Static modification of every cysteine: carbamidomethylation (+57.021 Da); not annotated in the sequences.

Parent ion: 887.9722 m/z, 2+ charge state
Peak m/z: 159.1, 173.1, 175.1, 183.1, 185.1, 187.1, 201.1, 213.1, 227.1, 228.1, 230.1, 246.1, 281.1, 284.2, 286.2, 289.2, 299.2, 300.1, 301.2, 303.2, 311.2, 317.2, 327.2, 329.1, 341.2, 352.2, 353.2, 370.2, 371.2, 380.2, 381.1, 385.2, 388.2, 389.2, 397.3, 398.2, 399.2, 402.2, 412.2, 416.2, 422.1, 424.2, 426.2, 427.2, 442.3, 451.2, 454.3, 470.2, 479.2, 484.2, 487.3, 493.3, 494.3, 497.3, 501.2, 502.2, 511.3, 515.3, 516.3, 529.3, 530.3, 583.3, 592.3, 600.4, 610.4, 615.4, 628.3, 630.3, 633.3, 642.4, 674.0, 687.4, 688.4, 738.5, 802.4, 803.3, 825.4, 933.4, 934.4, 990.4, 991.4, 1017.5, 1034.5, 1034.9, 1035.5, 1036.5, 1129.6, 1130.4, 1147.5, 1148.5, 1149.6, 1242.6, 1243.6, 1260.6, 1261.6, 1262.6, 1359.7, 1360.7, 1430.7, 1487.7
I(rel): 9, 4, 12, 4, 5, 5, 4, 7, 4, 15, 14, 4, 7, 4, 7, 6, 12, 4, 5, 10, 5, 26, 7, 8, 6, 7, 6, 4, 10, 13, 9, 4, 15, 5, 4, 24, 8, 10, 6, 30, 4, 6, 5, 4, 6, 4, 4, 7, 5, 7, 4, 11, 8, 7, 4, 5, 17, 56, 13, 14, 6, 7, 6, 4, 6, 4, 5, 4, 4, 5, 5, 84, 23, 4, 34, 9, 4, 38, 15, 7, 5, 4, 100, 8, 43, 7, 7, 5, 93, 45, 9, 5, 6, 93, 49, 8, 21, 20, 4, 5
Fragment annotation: 175.1 is y1, 303.2 is y2, 402.2 is y3, 630.3 is y5, 687.4 is y6, 802.4 is y7, 933.4 is y8, 1034.5 is y9, 1147.5 is y10, 1260.6 is y11, 1359.7 is y12, 1430.7 is y13, 1487.7 is y14, 187.1 is b2, 416.2 is b5, 628.3 is b7, 286.2 is y2-NH3, 385.2 is y3-NH3, 1017.5 is y9-NH3, 1129.6 is y10-H2O, 327.2 is b4-H2O, 398.2 is b5-H2O, 610.4 is b7-H2O, 159.1 is a2, 317.2 is a4, 388.2 is a5, 487.3 is a6, 600.4 is a7, 515.3 is y4 or b6, 399.2 is b5-H2O M+1, 688.4 is y6 M+1, 803.3 is y7 M+1, 934.4 is y8 M+1, 1148.5 is y10 M+1, 1261.6 is y11 M+1, 1360.7 is y12 M+1
Proposed sequence: VSTGAVLLTMDGDLVQR
How sure: 99%
Modifications: none | Formula: C75H131N21O26S | Monoisotopic mass: 1773.9295 Da | Precursor error: +0.2 ppm | Intensity explained: 66% | Bond coverage: 14 of 16

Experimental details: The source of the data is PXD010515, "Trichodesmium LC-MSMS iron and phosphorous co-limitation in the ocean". Organism: Trichodesmium erythraeum IMS101. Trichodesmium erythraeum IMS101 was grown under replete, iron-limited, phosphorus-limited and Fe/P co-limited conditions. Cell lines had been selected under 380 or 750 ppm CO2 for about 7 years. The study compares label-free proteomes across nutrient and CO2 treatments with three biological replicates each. The sample: strain: IMS101. Digestion: trypsin. Instrument | Orbitrap Fusion. Fragment m/z values are accurate only to about 0.5.